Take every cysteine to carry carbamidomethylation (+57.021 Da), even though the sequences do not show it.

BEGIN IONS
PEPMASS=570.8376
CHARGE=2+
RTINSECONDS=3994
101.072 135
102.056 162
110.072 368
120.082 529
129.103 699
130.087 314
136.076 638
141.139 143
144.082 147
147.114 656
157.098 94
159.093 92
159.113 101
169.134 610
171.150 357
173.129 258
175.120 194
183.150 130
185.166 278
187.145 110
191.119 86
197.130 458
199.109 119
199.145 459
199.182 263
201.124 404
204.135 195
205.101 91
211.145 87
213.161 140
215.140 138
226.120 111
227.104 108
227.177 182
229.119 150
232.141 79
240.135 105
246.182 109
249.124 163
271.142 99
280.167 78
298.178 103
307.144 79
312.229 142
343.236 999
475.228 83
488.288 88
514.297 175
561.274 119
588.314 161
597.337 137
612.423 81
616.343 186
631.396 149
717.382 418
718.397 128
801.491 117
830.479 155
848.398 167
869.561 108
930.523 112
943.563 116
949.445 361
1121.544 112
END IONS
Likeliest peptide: LPEGTVLQVGK (probable, 90%)
Chemical formula: C51H89N13O16; Monoisotopic mass: 1139.6550 Da; Precursor error: +4.9 ppm; Share of listed intensity explained: 20%; Backbone bonds with an ion: 5 of 10; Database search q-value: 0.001; Protein: Serine/threonine protein kinase (AKL1, Q5A5P2); Location: 7-17; Taxon: Candida albicans; Order not shown by the fragments: G4-V9
Peak assignments: 101.072 [imm(Q)] | 102.056 [imm(E)] | 129.103 [y(1)-H2O] | 130.087 [y(1)-NH3] | 147.114 [y(1)] | 183.150 [a(2)] | 204.135 [y(2)] | 211.145 [b(2)] | 514.297 [y(10)++] | 801.491 [y(8)] | 930.523 [y(9)]
Probably co-isolated: VVIITGAGGGLGK/2 at m/z 571.35, with 199.145 [b(2)] | 312.229 [b(3)] | 488.288 [y(6)] | 616.343 [y(8)] | 830.479 [y(10)] | 943.563 [y(11)]

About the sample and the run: Sample from Candida albicans. Experimental condition: material: isolated mitochondria; extract: FASP trypsin digest. Digest: trypsin. The spectra come from LTQ Orbitrap Elite, and fragmentation was by HCD.